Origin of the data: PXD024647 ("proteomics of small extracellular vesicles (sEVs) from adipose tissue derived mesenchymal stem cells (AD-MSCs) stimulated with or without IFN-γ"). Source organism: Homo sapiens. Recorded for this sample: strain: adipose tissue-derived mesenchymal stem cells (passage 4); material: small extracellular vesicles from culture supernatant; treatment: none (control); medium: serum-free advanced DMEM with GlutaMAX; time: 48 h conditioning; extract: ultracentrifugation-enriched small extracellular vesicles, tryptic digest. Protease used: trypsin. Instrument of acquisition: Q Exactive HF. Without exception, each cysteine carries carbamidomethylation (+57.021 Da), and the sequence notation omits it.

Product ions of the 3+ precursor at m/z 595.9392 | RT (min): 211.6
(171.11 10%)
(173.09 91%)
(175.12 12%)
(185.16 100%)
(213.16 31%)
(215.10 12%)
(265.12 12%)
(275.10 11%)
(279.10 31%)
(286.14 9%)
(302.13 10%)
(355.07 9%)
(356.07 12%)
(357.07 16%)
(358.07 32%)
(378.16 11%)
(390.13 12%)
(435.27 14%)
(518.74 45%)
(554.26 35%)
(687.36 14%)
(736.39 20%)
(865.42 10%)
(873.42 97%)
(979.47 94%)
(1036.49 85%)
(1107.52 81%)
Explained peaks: 175.12 [y1] | 435.27 [y3] | 687.36 [y5] | 873.42 [y7] | 1036.49 [y8] | 518.74 [y8(2+)] | 1107.52 [y9] | 554.26 [y9(2+)] | 173.09 [b2] | 302.13 [b3] | 171.11 [int VA] | 215.10 [int DV] | 279.10 [int YD] | 286.14 [int DVA] | 378.16 [int YDV]
Assignment: TAEYDVAYGES[+27.9949]HLFR (good, 85%); other (speculative, 15%)
Modified residues: formylation on S11
Molecular formula: C80H112N20O27
Monoisotopic mass: 1784.8006 Da
Precursor mass error: -2.7 ppm
Matched intensity: 61%
Cleavages seen: 8 of 14
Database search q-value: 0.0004
Neutral mass: 1784.796 Da